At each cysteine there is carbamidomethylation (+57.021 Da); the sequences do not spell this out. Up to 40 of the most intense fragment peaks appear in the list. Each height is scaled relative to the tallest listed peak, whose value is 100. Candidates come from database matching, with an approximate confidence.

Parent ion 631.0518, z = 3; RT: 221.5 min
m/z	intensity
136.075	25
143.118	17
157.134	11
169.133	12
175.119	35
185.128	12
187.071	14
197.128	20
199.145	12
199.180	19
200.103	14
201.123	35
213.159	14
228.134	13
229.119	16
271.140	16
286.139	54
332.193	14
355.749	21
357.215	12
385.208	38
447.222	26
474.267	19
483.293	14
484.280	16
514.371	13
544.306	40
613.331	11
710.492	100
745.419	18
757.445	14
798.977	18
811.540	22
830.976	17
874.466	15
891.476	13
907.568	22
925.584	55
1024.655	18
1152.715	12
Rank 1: ADVVVLAAGAVNTPVILLR
Probability correct: 0.99
Could also be: -
Theoretical neutral mass: 1890.1302 Da
Cleavages seen: 11 of 18
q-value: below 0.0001
Precursor neutral mass: 1890.134 Da
Fragment annotation: 175.119 is y1, 514.371 is y4, 710.492 is y6, 355.749 is y6++, 811.540 is y7, 925.584 is y8, 1024.655 is y9, 1152.715 is y11, 187.071 is b2, 286.139 is b3, 385.208 is b4, 484.280 is b5, 907.568 is y8-H2O, 357.215 is a4, 157.134 is internal-LA-CO, 169.133 is internal-PV-CO, 185.128 is internal-LA, 197.128 is internal-PV, 199.145 is internal-VV, 200.103 is internal-AAG, 213.159 is internal-VL, 228.134 is internal-GAV, 271.140 is internal-AAGA

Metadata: Peptides were produced with trypsin as the protease. Setup: Q Exactive, HCD.